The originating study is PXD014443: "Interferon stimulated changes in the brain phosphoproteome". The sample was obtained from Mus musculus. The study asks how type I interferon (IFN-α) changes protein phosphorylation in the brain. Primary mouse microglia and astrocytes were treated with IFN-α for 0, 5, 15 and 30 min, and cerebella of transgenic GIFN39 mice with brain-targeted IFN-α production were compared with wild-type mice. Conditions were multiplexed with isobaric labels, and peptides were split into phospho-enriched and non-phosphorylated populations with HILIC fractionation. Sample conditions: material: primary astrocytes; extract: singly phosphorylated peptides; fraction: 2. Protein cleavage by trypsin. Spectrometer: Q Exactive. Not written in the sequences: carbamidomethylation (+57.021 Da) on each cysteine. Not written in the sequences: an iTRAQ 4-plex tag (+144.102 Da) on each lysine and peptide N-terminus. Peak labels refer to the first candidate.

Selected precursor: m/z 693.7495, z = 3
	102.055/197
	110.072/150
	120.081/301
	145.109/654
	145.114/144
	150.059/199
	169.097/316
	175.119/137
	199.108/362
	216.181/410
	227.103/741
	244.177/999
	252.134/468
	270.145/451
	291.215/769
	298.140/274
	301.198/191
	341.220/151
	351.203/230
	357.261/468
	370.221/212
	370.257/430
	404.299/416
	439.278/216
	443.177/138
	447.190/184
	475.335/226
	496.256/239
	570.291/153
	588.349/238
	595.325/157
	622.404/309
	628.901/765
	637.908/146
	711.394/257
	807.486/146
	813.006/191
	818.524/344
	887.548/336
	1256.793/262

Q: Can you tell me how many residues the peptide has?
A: 15 residues long.

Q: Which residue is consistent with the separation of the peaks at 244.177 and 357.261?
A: The step is 113.084; leucine or isoleucine (L/I) has residue mass 113.084 and matches it.

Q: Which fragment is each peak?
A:
m/z 120.08: Imm-F
m/z 145.11: whole tag
m/z 169.10: PA internal
m/z 216.18: a1
m/z 244.18: b1
m/z 252.13: PAT-H2O internal
m/z 270.15: PAT internal
m/z 291.22: y1
m/z 357.26: b2
m/z 370.26: PK internal
m/z 404.30: y2
m/z 475.34: y3
m/z 622.40: y4
m/z 628.90: y9-H3PO4++
m/z 813.01: y13-H3PO4++
m/z 818.52: y6
m/z 887.55: y7-H3PO4
m/z 1256.79: y9-H3PO4

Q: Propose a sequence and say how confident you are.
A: VIPATVPKS[Phospho]PVFALK, probability 0.95